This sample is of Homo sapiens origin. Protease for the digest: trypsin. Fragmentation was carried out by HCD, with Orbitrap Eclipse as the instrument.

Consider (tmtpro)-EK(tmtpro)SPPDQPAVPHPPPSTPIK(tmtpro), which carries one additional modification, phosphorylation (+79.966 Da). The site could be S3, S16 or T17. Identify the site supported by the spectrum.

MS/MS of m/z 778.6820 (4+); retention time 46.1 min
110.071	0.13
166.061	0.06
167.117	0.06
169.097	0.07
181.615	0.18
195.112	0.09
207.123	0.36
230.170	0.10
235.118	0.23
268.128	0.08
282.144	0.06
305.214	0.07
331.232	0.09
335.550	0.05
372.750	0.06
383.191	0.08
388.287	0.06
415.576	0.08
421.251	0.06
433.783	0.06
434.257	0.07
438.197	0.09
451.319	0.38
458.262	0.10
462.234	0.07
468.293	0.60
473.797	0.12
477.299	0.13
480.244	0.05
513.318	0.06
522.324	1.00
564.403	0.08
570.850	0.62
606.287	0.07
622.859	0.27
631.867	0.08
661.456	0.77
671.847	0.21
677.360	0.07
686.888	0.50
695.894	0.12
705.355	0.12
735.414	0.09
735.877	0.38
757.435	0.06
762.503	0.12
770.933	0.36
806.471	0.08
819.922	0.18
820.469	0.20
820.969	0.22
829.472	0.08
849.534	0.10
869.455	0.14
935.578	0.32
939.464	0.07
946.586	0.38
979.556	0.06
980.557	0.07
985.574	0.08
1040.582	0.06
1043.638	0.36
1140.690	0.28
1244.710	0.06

(tmtpro)-EK(tmtpro)S(ph)PPDQPAVPHPPPSTPIK(tmtpro), modified at S3. The evidence from y7++ at 522.324, y8++ at 570.850 and y6+ at 946.586 fits S3 and not S16. Ion evidence (y7++ at 522.324, y8++ at 570.850 and y6+ at 946.586) fits S3, not T17.

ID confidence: very high
Peak labels: {"110.07": "H immonium", "167.12": "internal-PP-CO", "169.10": "internal-PA", "195.11": "internal-PP", "207.12": "internal-PH-CO", "235.12": "internal-PH", "282.14": "internal-PPS", "305.21": "cleaved tag", "331.23": "y3++", "372.75": "y4-H2O++", "383.19": "internal-PPST", "433.78": "b2++", "434.26": "b1+", "438.20": "internal-PPDQ", "451.32": "y1+", "468.29": "b3-H3PO4++", "473.80": "y6++", "480.24": "internal-PPPST", "513.32": "y7-H2O++", "522.32": "y7++", "564.40": "y2+", "570.85": "y8++", "606.29": "internal-PPDQPA", "622.86": "b6-H3PO4++", "661.46": "y3+", "671.85": "b6++", "686.89": "b7-H3PO4++", "735.41": "b8-H3PO4++", "735.88": "b7++", "762.50": "y4+", "770.93": "b9-H3PO4++", "819.92": "b9++", "820.47": "b10-H3PO4++", "820.97": "b10-H3PO4++ isotope", "849.53": "y5+", "869.46": "b10++", "935.58": "b3-H3PO4+", "946.59": "y6+", "1043.64": "y7+", "1140.69": "y8+", "1244.71": "b6-H3PO4+"}